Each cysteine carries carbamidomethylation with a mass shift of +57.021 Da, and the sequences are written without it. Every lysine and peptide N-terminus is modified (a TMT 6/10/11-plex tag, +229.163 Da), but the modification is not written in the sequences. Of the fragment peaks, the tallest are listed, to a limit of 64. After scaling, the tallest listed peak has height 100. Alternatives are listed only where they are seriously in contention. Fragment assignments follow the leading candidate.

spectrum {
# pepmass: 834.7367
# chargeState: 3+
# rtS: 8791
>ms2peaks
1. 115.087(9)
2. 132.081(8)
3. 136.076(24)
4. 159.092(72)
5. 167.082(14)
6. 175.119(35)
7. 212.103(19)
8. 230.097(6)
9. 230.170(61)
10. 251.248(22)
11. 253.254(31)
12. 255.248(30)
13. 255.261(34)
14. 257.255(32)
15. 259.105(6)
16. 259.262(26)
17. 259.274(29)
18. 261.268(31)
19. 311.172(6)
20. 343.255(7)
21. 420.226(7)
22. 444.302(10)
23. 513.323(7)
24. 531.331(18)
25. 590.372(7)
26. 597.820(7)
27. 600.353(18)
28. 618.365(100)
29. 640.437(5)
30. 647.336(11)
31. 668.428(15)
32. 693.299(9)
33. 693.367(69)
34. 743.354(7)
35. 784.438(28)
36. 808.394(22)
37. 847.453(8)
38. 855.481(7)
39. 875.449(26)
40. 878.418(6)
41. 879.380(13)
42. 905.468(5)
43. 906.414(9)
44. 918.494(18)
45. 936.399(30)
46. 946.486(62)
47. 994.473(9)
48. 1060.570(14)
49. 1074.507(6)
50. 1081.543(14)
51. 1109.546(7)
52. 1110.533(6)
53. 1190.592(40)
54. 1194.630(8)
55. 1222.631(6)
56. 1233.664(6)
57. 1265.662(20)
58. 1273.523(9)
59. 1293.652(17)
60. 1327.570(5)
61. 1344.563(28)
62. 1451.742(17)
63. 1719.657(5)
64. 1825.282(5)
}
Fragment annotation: 175.12 is y1 +R; 693.30 is y6; 879.38 is y7 +W; 936.40 is y8 +G; 1273.52 is y11 +SSY; 1344.56 is y12 +A; 343.26 is b1 +L; 444.30 is b2 +T; 531.33 is b3 +S; 618.37 is b4 +S; 875.45 is b6 +PC; 946.49 is b7 +A; 513.32 is b3-H2O; 600.35 is b4-H2O; 590.37 is a4; 847.45 is a6; 918.49 is a7; 259.11 is int(SGN); 136.08 is Y immonium; 159.09 is W immonium; 230.17 is whole tag
Candidates, best first:
* LTSSPCALVASSYGWSGNMER (prob. 99%)
Modified residues: only the fixed ones | Formula: C104[13C]4H169N28[15N]O35S2 | Monoisotopic mass: 2501.1882 Da | Precursor mass error: +0.0 ppm | Explained intensity: 45% | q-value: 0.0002 | Precursor neutral mass: 2501.188 Da

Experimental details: The sample derives from Mytilus galloprovincialis. Sample details: material: oocytes; multiplexed conditions: seawater control, DMSO 1.5 M, ethylene glycol 1.5 M, each cryoprotectant with flash freezing or monitored slow freezing; fraction: 7. Proteolysis was carried out with trypsin. The experiment used LTQ Orbitrap Elite as its mass spectrometer.